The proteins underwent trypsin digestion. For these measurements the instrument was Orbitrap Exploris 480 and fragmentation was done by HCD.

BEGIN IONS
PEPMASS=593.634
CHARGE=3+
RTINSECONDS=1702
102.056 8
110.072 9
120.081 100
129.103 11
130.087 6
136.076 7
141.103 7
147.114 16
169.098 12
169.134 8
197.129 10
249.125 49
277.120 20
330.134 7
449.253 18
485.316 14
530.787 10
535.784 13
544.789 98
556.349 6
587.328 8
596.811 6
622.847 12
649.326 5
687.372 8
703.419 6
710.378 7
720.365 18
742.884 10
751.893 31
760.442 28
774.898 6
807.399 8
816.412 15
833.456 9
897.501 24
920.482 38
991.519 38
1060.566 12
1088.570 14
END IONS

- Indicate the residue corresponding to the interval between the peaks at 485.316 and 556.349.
  The observed gap, 71.033, agrees with the residue mass of alanine (A), 71.037.

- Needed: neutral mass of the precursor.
  A neutral mass of 1777.880 Da follows from (m/z − 1.00728) × 3.

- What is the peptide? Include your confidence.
  FEEEALYHGFAPAGIK
Posterior probability: 99%

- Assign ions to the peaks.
  147.114: y1; 485.316: y5; 556.349: y6; 703.419: y7; 760.442: y8; 897.501: y9; 449.253: y9^2+; 1060.566: y10; 530.787: y10^2+; 587.328: y11^2+; 622.847: y12^2+; 687.372: y13^2+; 751.893: y14^2+; 816.412: y15^2+; 277.120: b2; 129.103: y1-18; 130.087: y1-17; 742.884: y14-18^2+; 249.125: a2; 141.103: int AP-28; 169.098: int AP; 330.134: int EEA; 102.056: Imm-E; 110.072: Imm-H; 120.081: Imm-F; 136.076: Imm-Y
Likely co-fragmented peptide: VPASLAEEIMK, 2+, precursor 594.32. Ions: 197.129: b2; 649.326: y5; 720.365: y6; 920.482: y8; 991.519: y9; 1088.570: y10